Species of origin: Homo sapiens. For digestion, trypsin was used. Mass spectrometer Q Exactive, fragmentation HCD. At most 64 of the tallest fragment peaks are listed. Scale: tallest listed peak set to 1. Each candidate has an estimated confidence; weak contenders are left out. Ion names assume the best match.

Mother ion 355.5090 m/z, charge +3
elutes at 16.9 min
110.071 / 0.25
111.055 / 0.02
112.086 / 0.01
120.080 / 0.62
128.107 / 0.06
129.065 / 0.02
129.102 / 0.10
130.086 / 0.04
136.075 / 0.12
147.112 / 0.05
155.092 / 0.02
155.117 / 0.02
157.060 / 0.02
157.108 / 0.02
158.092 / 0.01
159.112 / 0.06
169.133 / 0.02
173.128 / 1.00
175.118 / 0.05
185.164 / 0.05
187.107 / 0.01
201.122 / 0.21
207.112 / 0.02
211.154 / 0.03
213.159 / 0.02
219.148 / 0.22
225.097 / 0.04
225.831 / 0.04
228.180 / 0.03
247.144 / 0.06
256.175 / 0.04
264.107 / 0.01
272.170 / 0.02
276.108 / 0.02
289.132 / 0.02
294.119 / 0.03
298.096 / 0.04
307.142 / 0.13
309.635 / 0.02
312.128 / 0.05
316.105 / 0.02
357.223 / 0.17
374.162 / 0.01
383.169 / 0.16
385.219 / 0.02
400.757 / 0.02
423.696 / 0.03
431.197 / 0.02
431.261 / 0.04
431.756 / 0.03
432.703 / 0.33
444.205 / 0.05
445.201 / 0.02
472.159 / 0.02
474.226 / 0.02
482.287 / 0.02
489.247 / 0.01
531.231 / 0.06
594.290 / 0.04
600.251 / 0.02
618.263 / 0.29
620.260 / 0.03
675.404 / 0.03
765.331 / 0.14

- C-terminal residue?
  Lysine, K.

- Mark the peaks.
  110.071 [H immonium]; 120.080 [F immonium]; 129.102 [y1-H2O]; 130.086 [y1-NH3]; 147.112 [y1]; 173.128 [a2]; 185.164 [internal LV-CO]; 201.122 [b2]; 213.159 [internal LV]; 219.148 [internal VF-CO]; 225.097 [internal SH]; 247.144 [internal VF]; 289.132 [y2-H2O]; 294.119 [internal SSH-H2O]; 298.096 [internal HC(+57.02)]; 307.142 [y2]; 309.635 [y5++]; 312.128 [internal SSH]; 374.162 [y6-H2O++]; 383.169 [y6++]; 423.696 [y7-H2O++]; 432.703 [y7++]; 444.205 [y3]; 472.159 [internal SSHC(+57.02)]; 489.247 [y8++]; 531.231 [y4]; 600.251 [y5-H2O]; 618.263 [y5]; 765.331 [y6]

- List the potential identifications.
  SLVFSSHC(+57.02)K
Conf.: near certain

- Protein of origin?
  Chromatin-remodeling ATPase INO80 (INO80, Q9ULG1), residues 970 to 978.

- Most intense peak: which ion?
  At m/z 173.128: a2, corresponding to the first 2 residues (SL), charge 1+, minus CO.

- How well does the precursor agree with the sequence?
  Taking 355.5113 as the calculated m/z, the error equals -6.5 ppm.

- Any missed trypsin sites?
  No.